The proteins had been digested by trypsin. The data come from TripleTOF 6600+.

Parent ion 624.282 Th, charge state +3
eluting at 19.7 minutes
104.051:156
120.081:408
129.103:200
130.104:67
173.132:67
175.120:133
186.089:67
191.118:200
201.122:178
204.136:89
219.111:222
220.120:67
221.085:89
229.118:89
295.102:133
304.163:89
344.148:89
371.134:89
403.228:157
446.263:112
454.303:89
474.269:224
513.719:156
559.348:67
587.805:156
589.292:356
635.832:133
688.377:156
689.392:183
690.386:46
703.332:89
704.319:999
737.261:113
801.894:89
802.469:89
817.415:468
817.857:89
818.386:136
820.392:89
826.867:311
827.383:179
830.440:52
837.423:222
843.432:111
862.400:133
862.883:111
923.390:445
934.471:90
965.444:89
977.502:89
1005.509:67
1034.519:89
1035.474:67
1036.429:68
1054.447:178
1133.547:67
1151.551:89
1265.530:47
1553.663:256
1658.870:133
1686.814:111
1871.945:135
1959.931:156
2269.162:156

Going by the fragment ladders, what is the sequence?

Precursor m/z 624.282 at 3+ works out to 1869.824 Da neutral mass.

y series from the C-terminal end, starting value H2O + H+ (19.018):
y1 175.120: +156.102 = R
y2 304.163: +129.043 = E
y3 403.228: +99.065 = V
y4 474.269: +71.041 = A
y5 589.292: +115.023 = D
y6 704.319: +115.027 = D
y7 817.415: +113.096 = L/I
y9 1035.474: +218.059 = possibly A + M(+15.99), or M + S (order not shown)
y11 1265.530: +230.056 = a mass that would fit D + D
y13 1553.663: +288.133 = possibly C(+57.02) + K (order not shown)
Gap between the last y ion and the whole peptide (MH+): 317.17 = an unread stretch

b series, read from the N-terminus, beginning at a proton (1.007):
b2 219.111: +218.104 = possibly A + F (order not shown)
b? 923.390: +704.279 = an unread stretch
b? 1054.447: +131.057 = M

Given the precursor mass, the b ion at 219.111 and the y ion at 1553.663 break bonds that are 99.06 apart: V
Given the precursor mass, the b ion at 923.390 and the y ion at 1035.474 break bonds that are 87.03 apart: S

Reading, N- to C-terminus: (218.104 Da)V(288.133 Da)(230.056 Da)SMLDDAVER (unresolved stretches are given as masses). Any L could be I.

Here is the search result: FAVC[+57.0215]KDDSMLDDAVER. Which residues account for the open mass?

218.104 Da is FA, whose residues add up to 218.106.
288.133 Da is C[+57.0215]K, whose residues add up to 288.126.
230.056 Da is DD, whose residues add up to 230.054.
Total: 1869.824 Da calculated, 1869.824 Da from the precursor.

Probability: 99%
Fragment ions:
175.120 → y1
304.163 → y2
403.228 → y3
474.269 → y4
589.292 → y5
704.319 → y6
817.415 → y7
1035.474 → y9
1265.530 → y11
1553.663 → y13
826.867 → y14++
862.400 → y15++
219.111 → b2
923.390 → b8
1054.447 → b9
344.148 → y6-NH3++
817.857 → y14-H2O++
703.332 → b6-H2O
1036.429 → b9-H2O
191.118 → a2
201.122 → int(LD-CO)
229.118 → int(LD)
104.051 → imm. M
120.081 → imm. F